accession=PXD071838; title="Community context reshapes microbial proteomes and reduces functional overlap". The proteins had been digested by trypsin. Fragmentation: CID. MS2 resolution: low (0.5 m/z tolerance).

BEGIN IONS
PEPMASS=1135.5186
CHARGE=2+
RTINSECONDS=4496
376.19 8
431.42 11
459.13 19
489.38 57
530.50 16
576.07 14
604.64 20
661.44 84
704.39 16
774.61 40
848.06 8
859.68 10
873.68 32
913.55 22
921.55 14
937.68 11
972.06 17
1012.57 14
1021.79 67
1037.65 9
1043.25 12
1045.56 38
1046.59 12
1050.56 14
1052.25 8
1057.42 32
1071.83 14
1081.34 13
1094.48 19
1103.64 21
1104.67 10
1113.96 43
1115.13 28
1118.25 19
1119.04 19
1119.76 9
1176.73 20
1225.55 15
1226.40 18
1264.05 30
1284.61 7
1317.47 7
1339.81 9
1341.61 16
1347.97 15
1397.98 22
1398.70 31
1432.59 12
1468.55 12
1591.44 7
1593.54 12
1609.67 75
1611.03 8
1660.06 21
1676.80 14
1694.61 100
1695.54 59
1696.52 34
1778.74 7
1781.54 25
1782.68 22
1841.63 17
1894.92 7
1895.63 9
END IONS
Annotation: y15 1694.61 | y6 661.44 | b14 1609.67 | y18^2+ 1021.79 | y15 isotope 1695.54 | y4 489.38 | y7 774.61 | y10 1045.56 | y8 873.68 | b8-H2O 913.55 | y11 1176.73 | y5 604.64 | b9 1094.48 | y17^2+ 972.06 | b10 1225.55 | y15-H2O 1676.80 | y16^2+ 921.55 | y18-H2O^2+ 1012.57 | y10 isotope 1046.59 | y12 1339.81 | y15^2+ 848.06 | y3 376.19 | b17 1894.92
Likeliest peptide: VEVTM[+15.9949]PEEYMGDVIGDINSR (almost certain)
Modifications: oxidation on M5 | Formula: C95H152N24O36S2 | Monoisotopic mass: 2269.0242 Da | Share of listed intensity explained: 52% | Bonds covered: 13 of 19 | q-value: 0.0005